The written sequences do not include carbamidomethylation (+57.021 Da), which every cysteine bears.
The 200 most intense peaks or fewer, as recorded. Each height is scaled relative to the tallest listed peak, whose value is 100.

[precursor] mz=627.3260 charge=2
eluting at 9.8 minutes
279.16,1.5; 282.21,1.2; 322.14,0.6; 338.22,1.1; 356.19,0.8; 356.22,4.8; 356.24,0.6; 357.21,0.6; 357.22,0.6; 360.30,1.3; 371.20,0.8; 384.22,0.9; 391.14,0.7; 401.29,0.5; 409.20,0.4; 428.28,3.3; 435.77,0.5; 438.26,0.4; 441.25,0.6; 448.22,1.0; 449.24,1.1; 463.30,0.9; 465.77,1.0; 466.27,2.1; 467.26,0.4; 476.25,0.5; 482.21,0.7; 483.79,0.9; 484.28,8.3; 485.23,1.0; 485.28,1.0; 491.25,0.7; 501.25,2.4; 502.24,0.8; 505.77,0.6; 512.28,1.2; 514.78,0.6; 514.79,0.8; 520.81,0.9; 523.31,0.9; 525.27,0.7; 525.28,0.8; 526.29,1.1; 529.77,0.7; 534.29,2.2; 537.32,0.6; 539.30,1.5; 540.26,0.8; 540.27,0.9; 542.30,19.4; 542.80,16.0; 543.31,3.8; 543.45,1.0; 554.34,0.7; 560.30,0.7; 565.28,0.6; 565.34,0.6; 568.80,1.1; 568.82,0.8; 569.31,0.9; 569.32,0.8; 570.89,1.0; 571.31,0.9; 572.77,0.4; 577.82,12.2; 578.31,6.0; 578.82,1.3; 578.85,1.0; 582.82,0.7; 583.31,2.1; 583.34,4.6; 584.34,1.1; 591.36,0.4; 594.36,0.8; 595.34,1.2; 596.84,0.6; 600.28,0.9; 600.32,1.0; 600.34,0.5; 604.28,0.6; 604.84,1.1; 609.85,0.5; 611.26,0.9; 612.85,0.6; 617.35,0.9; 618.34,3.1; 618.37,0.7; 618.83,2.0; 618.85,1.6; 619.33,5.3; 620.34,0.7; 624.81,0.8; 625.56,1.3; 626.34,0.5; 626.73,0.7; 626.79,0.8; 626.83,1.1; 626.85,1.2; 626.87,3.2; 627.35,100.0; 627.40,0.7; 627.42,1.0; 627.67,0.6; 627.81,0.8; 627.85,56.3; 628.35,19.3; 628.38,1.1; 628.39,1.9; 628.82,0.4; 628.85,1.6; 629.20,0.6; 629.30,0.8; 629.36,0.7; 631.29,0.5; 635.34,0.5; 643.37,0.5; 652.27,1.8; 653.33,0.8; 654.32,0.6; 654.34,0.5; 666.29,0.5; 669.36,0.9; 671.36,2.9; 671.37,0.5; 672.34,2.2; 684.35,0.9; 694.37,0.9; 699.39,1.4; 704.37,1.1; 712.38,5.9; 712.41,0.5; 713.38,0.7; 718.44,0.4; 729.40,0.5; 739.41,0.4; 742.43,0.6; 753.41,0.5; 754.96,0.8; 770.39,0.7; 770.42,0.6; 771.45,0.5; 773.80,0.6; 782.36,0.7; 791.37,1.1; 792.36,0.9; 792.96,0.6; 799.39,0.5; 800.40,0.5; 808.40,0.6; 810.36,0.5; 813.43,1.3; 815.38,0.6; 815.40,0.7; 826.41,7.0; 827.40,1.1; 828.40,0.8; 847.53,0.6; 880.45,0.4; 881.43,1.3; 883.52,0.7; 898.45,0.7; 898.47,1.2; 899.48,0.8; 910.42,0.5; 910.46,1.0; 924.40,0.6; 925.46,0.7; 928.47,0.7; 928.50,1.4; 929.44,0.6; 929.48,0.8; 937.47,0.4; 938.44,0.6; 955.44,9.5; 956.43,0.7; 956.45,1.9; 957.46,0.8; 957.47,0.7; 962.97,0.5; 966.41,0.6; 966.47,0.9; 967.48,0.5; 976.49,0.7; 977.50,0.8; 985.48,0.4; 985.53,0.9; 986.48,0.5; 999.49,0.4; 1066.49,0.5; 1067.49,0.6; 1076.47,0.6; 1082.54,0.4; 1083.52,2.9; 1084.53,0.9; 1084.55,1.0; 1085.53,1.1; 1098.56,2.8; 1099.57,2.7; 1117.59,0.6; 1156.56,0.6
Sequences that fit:
* VAKENEVQSLH (almost certain, 99%)
PTMs: none | Monoisotopic mass: 1252.6412 Da | Matched intensity: 22% | Backbone bonds with an ion: 10 of 10 | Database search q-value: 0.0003 | From protein: Kinectin (KTN1, Q86UP2) | Position in protein: 523-533 | Protein's organism: Homo sapiens
Ions assigned:
b3-NH3 282.21
y3 356.22
b4 428.28
y4-H2O 466.27
y4-H2O isotope 467.26
y4 484.28
y4 isotope 485.23
b5 542.30
y10^2+ 577.82
y5 583.34
y5 isotope 584.34
precursor-H2O^2+ 618.34
b6 671.36
y6 712.38
b7-NH3 753.41
b7 770.39
y7 826.41
y7 isotope 827.40
b8-H2O 880.45
b8 898.47
b8 isotope 899.48
y8 955.44
y8 isotope 956.43
b9 985.53
b9 isotope 986.48
y9 1083.52
y9 isotope 1084.53
b10 1098.56

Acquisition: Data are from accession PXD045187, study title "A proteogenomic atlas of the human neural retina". Origin (species): Homo sapiens. Sample conditions: material: neural retina; clinical group: healthy (no visual impairment). Cleavage enzyme: chymotrypsin. Instrument of acquisition: timsTOF Pro 2. Fragments were measured at unit resolution, so match them within 0.5 m/z.